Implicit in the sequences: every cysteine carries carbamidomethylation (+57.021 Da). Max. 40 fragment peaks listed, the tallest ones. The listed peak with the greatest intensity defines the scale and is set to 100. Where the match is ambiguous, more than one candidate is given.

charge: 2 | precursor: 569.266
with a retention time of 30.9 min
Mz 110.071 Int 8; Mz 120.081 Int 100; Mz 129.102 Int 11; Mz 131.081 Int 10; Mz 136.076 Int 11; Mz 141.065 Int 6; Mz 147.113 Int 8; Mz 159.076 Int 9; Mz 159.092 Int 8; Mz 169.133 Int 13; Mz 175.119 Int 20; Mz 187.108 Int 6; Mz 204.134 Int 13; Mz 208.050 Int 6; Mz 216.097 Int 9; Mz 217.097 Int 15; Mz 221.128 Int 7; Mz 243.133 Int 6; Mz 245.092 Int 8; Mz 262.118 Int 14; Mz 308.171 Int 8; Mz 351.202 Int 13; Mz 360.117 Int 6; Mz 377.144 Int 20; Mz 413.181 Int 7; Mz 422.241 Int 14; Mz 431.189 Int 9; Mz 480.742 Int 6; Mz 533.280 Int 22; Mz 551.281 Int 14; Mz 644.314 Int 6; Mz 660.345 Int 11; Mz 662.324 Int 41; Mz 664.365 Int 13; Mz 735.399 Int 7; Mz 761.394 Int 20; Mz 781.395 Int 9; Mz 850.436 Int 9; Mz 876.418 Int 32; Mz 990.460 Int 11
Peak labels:
120.081	imm F
159.092	imm W
175.119	y1+
245.092	b2-NH3+
262.118	b2+
360.117	b3-NH3+
377.144	b3+
533.280	y4+
644.314	y5-H2O+
662.324	y5+
761.394	y6+
876.418	y7+
990.460	y8+
Leading candidate: FNDVETAWR (prob. 0.90)
PTMs: none | Formula: C51H72N14O16 | Matched intensity: 54% | Bonds covered: 6 of 8 | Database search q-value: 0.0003 | Neutral mass: 1136.517 Da | Residues whose order the peaks leave open: T6-W8

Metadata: Digestion protease: trypsin. Note that the data were acquired on Q Exactive with HCD fragmentation.